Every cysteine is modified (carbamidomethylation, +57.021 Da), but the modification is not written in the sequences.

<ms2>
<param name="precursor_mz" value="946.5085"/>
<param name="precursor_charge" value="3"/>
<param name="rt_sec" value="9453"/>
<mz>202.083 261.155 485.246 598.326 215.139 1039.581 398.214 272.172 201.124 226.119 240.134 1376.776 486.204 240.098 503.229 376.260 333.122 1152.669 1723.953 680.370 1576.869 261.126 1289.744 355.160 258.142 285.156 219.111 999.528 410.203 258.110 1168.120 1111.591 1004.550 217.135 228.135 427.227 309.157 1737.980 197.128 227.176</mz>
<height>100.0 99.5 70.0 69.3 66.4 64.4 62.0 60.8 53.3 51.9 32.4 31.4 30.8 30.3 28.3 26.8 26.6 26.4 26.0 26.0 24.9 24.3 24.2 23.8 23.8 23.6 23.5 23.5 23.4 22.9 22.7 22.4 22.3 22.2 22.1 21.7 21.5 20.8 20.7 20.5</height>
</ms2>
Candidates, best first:
1. GISNMLDVNGLFSLSHITQLVLSHNK (prob. 0.99)
PTMs: none; Chemical formula: C125H205N35O38S; Error: +4.6 ppm; Intensity explained: 71%; Source protein: Disease resistance R13L4/SHOC-2-like LRR domain-containing protein (RSU1, A0ABI7YT75); Location: 26-51; Observed mass: 2836.504 Da
Fragment matches: 197.128 int IT-H2O | 201.124 int IS | 202.083 int SN | 215.139 int IT | 240.134 b3-H2O | 258.142 b3 | 261.155 y2 | 285.156 int NGL | 333.122 int SNM | 355.160 b4-NH3 | 398.214 y3 | 485.246 y4 | 486.204 b5-NH3 | 503.229 b5 | 598.326 y5 | 680.370 y6-NH3 | 1004.550 y18++ | 1039.581 y9 | 1111.591 y20++ | 1152.669 y10 | 1168.120 y21++ | 1289.744 y11 | 1376.776 y12 | 1576.869 y14 | 1723.953 y15

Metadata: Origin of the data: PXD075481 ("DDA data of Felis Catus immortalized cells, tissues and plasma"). Derived from Felis catus. Resource study building a PeptideAtlas of the domestic cat proteome from immortalized feline cell lines, several tissues and serum using DDA proteomics. Tissues come from a single healthy cat, acquired as technical replicate runs; the aim is identification coverage, not comparison between groups. Sample conditions: material: brain tissue; health: healthy. Digest: trypsin. Recorded with HCD fragmentation (instrument: Q Exactive HF).